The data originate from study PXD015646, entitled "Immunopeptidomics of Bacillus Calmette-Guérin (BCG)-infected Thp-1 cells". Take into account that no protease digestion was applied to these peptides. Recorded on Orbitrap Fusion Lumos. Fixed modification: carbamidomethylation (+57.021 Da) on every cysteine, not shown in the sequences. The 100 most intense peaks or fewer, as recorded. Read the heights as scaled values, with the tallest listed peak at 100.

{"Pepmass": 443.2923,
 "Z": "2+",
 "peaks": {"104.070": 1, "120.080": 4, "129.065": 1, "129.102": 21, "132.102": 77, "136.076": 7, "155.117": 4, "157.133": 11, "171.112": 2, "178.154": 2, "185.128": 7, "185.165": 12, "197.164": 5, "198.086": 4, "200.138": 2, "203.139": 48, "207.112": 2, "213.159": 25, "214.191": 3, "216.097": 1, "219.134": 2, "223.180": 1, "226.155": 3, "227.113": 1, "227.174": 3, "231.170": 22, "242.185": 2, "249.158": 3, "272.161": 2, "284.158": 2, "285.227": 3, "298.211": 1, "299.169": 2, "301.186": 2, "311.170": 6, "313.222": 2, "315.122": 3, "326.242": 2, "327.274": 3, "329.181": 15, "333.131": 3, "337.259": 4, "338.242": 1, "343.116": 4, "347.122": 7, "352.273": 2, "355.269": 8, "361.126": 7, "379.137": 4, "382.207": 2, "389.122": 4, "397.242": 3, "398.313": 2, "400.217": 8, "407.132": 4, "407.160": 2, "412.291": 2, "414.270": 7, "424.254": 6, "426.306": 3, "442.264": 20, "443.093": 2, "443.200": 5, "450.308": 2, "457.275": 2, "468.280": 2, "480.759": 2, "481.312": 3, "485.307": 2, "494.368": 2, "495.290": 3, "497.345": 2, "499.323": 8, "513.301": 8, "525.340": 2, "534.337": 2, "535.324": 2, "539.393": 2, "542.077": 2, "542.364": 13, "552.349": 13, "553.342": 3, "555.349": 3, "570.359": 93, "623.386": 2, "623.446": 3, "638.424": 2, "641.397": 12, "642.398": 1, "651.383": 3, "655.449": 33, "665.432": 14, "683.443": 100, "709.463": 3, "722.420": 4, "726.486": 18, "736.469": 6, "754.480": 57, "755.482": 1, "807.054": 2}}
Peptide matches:
1. KLLGSALAL (0.99)
Modifications: none | Error: +0.6 ppm | Explained intensity: 64% | Cleavages seen: 7 of 8 | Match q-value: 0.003 | Protein match: NADPH oxidase 2 (CYBB, P04839)
Peak assignments:
132.10: y1
171.11: internal LG
185.13: y2-18
198.09: internal GSA-18
203.14: y2
214.19: a2
216.10: internal GSA
227.17: internal LL
242.19: b2
272.16: internal SAL
298.21: y3-18
327.27: a3
329.18: internal LGSA
337.26: b3-18
338.24: b3-17
355.27: b3
412.29: b4
481.31: b5-18
499.32: b5
513.30: y6-18
542.36: a6
552.35: b6-18
570.36: b6
655.45: a7
665.43: b7-18
683.44: b7
726.49: a8
736.47: b8-18
754.48: b8
755.48: b8 isotope